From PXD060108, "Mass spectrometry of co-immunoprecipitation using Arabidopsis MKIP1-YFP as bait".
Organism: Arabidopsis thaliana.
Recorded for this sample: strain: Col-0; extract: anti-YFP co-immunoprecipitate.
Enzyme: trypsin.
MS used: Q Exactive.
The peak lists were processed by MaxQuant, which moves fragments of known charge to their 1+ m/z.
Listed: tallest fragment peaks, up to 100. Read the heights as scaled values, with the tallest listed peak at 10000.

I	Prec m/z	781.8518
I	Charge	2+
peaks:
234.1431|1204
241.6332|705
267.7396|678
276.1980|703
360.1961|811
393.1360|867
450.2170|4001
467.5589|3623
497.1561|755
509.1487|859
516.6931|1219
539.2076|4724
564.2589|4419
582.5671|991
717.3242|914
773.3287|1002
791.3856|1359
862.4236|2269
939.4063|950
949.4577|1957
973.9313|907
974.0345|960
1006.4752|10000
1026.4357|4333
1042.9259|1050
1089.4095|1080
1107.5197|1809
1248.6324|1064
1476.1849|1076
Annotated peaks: y2 +SK at 234.1431; y4 +SE at 450.2170; y5 +N at 564.2589; y7 +NI at 791.3856; y8 +A at 862.4236; y9 +S at 949.4577; y10 +G at 1006.4752; y11 +T at 1107.5197; y14(2+) +PDN at 717.3242; b5-18 at 539.2076; prec-17(2+) at 773.3287
Ranked matches:
- EPDNTGSANINSESK (0.99)
Modified residues: none
Chemical formula: C61H99N19O29
Share of listed intensity explained: 60%
Residues the ladder does not order: P2-N4, N9-I10, S12-E13, S14-K15